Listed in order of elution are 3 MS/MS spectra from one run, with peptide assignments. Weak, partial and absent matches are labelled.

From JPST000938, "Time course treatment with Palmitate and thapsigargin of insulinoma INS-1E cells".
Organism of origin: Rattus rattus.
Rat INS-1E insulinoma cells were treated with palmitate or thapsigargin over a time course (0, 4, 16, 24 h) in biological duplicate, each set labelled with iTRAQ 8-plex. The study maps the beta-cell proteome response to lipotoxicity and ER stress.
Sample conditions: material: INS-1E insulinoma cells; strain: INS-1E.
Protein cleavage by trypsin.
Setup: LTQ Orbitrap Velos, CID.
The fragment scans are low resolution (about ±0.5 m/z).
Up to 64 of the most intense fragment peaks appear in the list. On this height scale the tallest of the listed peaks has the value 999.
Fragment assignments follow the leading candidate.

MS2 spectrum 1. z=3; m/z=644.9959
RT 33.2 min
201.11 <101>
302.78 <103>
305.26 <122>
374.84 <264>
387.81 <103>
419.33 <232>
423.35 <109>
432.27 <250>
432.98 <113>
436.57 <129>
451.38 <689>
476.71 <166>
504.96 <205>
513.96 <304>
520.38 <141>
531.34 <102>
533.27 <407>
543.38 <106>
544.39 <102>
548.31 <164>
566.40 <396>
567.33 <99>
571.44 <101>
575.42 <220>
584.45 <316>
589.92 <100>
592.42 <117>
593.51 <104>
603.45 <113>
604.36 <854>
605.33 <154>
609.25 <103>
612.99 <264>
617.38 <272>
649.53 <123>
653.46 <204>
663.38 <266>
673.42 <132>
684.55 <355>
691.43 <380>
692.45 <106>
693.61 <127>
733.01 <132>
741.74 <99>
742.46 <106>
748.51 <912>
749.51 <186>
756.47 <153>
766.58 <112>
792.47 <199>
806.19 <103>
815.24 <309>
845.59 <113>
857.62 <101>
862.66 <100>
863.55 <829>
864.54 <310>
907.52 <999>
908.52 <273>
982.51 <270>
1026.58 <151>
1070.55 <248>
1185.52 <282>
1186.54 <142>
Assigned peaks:
451.38 → y1
566.40 → y2
748.51 → y4
374.84 → y4(2+)
863.55 → y5
432.27 → y5(2+)
1026.58 → y6
513.96 → y6(2+)
571.44 → y7(2+)
419.33 → b1
533.27 → b2
604.36 → b3
691.43 → b4
792.47 → b5
907.52 → b6
1070.55 → b7
1185.52 → b8
684.55 → b10(2+)
617.38 → y3-18
504.96 → y6-18(2+)
612.99 → y8-18(2+)
673.42 → b4-18
584.45 → b8-18(2+)
733.01 → b11-18(2+)
567.33 → y2+i
605.33 → b3+i
692.45 → b4+i
749.51 → y4+i
864.54 → y5+i
908.52 → b6+i
1186.54 → b8+i
Call: [iTRAQ8plex]-NNASTDYDLS[Dehydrated]DK[iTRAQ8plex]
Confidence: 0.50
Other candidates: [iTRAQ8plex]-NNASTDYDLSD[Dehydrated]K[iTRAQ8plex] (prob. 0.30); [iTRAQ8plex]-NNASTDYD[Dehydrated]LSDK[iTRAQ8plex] (prob. 0.05)
Too few site-determining ions to place the modification firmly.
Source protein: Large ribosomal subunit protein uL3 (Rpl3, P21531)

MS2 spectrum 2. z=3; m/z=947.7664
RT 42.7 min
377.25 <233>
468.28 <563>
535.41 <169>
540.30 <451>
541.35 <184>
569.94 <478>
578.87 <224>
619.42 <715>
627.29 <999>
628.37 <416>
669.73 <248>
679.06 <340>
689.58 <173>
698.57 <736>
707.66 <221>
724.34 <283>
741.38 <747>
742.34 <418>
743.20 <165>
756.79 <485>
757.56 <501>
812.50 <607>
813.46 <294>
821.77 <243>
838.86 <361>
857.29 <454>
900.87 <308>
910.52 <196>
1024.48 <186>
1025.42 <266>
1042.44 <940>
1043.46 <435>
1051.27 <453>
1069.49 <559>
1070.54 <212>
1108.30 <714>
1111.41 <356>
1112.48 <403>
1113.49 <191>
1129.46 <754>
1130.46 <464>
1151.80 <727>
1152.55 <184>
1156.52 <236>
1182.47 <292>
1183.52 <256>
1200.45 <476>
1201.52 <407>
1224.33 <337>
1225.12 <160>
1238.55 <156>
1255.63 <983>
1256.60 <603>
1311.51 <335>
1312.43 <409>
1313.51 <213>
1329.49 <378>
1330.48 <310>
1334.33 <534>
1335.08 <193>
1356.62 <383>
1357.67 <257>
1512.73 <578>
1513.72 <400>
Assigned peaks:
377.25 → y2
540.30 → y3
627.29 → y4
741.38 → y5
1042.44 → y8
1129.46 → y9
1200.45 → y10
1329.49 → y11
468.28 → b1
1069.49 → b8
535.41 → b8(2+)
1156.52 → b9
578.87 → b9(2+)
1255.63 → b10
1356.62 → b11
707.66 → b12(2+)
1512.73 → b13
756.79 → b13(2+)
821.77 → b14(2+)
857.29 → b15(2+)
900.87 → b16(2+)
1051.27 → b19(2+)
1108.30 → b20(2+)
1151.80 → b21(2+)
1334.33 → b23(2+)
724.34 → y5-17
1024.48 → y8-18
1025.42 → y8-17
1182.47 → y10-18
1238.55 → b10-17
698.57 → b12-18(2+)
812.50 → y6 or b14-18(2+)
541.35 → y3+i
628.37 → y4+i
742.34 → y5+i
1070.54 → b8+i
1130.46 → y9+i
1201.52 → y10+i
1256.60 → b10+i
1330.48 → y11+i
1357.67 → b11+i
1513.72 → b13+i
Call: [iTRAQ8plex]-YGSGSGQQSVTGVEASDDANSYW[Oxidation]R
Confidence: 0.75
Other candidates: another sequence or form (prob. 0.25)

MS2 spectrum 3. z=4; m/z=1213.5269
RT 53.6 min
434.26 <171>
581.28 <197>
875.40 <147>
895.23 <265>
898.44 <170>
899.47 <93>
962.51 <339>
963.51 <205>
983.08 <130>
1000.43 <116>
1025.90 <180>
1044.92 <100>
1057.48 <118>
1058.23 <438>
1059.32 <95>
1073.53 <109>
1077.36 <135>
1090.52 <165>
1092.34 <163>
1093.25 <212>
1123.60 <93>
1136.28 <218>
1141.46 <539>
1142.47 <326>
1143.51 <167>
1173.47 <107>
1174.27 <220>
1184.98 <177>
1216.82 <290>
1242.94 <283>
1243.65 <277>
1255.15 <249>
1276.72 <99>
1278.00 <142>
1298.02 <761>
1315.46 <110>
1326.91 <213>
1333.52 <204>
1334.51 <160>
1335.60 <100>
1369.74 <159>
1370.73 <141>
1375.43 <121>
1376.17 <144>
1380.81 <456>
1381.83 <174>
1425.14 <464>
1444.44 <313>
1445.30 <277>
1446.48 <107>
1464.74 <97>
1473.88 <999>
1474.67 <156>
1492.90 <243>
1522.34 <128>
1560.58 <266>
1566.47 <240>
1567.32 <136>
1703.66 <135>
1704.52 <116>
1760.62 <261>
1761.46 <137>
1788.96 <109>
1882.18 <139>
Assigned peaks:
434.26 → y4
581.28 → y5
875.40 → y7
962.51 → y8
1090.52 → y9
1333.52 → y11
983.08 → y17(2+)
1369.74 → y23(2+)
1788.96 → b13
895.23 → b13(2+)
1057.48 → b16(2+)
1242.94 → b19(2+)
1444.44 → b22(2+)
1315.46 → y11-18
1703.66 → y14-18 or b27(2+)
963.51 → y8+i
1334.51 → y11+i
Call: [iTRAQ8plex]-AREGVM[Oxidation]EFLLANHPLDC[Carbamidomethyl]PIC[Carbamidomethyl]DQGGEC[Carbamidomethyl]DLQDQSM[Dioxidation]MFGSDR
Confidence: 0.20
Other candidates: [iTRAQ8plex]-AREGVM[Oxidation]EFLLANHPLDC[Carbamidomethyl]PIC[Carbamidomethyl]DQGGEC[Carbamidomethyl]DLQDQSMM[Dioxidation]FGSDR (prob. 0.20); another sequence or form (prob. 0.60)
Too few site-determining ions to place the modification firmly.